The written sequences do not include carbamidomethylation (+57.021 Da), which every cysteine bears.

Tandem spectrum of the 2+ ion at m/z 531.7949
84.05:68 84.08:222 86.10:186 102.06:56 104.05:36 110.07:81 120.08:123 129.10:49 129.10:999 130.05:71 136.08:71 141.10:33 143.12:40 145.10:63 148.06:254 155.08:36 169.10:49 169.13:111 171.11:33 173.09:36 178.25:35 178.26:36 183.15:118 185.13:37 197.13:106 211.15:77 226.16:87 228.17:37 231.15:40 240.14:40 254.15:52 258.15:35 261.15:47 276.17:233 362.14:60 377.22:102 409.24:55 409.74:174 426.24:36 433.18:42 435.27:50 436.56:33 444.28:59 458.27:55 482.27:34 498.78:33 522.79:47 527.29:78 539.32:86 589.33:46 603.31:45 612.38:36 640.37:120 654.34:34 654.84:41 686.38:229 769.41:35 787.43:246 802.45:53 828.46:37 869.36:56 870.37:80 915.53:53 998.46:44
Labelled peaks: 148.06 = y(1) +E | 261.15 = y(2) +I | 589.33 = y(5) +KEA | 686.38 = y(6) +P | 787.43 = y(7) +T | 276.17 = b(2) +FK | 377.22 = b(3) +T | 802.45 = b(7) | 915.53 = b(8) +I | 458.27 = b(8)++ | 130.05 = y(1)-H2O | 769.41 = y(7)-H2O | 522.79 = prec-H2O++ | 426.24 = PKEA internal | 539.32 = PKEAI internal | 84.05 = imm E-H2O | 84.08 = imm K-NH3 | 86.10 = imm L/I | 102.06 = imm E | 120.08 = imm F
Potential peptides:
#1 FKTPKEAIE | 99%
Modified residues: none; Formula: C49H79N11O15; Precursor error: -0.4 ppm; Explained intensity: 39%; Bonds covered: 5 of 8; From protein: Small ribosomal subunit protein uS17 (RPS11, P62280); Location: 44-52; Observed mass: 1061.575 Da; Termini: one end was not made by the enzyme; Order not shown by the fragments: F1-K2, K5-A7

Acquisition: Origin (species): Homo sapiens. The sample: material: cell lysate affinity pull-down; extract: anti-HA pull-down. Digestion enzyme: Glu-C. The measurements used Orbitrap Fusion Lumos as the mass spectrometer and HCD for fragmentation.